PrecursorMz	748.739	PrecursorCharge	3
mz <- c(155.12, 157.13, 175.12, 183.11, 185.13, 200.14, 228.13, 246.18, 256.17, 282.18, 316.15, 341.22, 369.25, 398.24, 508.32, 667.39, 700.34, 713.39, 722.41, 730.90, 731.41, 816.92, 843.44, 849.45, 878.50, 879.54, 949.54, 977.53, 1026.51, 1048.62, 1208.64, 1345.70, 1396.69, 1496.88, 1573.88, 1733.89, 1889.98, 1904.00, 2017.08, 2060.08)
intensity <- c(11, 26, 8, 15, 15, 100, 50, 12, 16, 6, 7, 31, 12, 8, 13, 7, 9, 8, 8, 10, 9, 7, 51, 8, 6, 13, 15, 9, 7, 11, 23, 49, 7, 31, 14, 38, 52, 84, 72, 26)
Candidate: NLLGLTTSVHC[Carbamidomethyl]VAGVVDYVVK (about even) / NLLGITTSVHC[Carbamidomethyl]VAGVVDYVVK (about even)
Neutral mass: 2243.195 Da
Explained peaks for the first candidate: {"y2": 246.18, "y4": 508.32, "y6": 722.41, "y8": 878.50, "y9": 949.54, "y10": 1048.62, "y11": 1208.64, "y12": 1345.70, "y15^2": 816.92, "y16": 1733.89, "y18": 1904.00, "y19": 2017.08, "b2": 228.13, "b3": 341.22, "b4": 398.24, "a2": 200.14, "int. GVV": 256.17}

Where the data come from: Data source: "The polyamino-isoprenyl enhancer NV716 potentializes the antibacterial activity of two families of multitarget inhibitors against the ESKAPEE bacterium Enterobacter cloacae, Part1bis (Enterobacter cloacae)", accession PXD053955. Taxonomy: Enterobacter cloacae. The study tests whether the membrane-permeabilizing enhancer NV716 lets oxadiazolone (OX) and cyclipostin/cyclophostin (CyC) inhibitors act on Enterobacter cloacae. It identifies their protein targets by click-chemistry activity-based protein profiling. Cultures were treated with alkyne probes iBPyneOX or CyC32yne plus NV716, or DMSO plus NV716 as the control. Biotin-clicked proteins were enriched on streptavidin and compared by label-free quantification. Sample details: strain: ATCC 23355; material: cell lysate; extract: streptavidin enrichment of click-labelled proteins. For digestion, trypsin was used. The spectra were recorded on Q Exactive Plus. Multiply charged fragments may be listed at their singly charged m/z, since the data were charge-deconvoluted.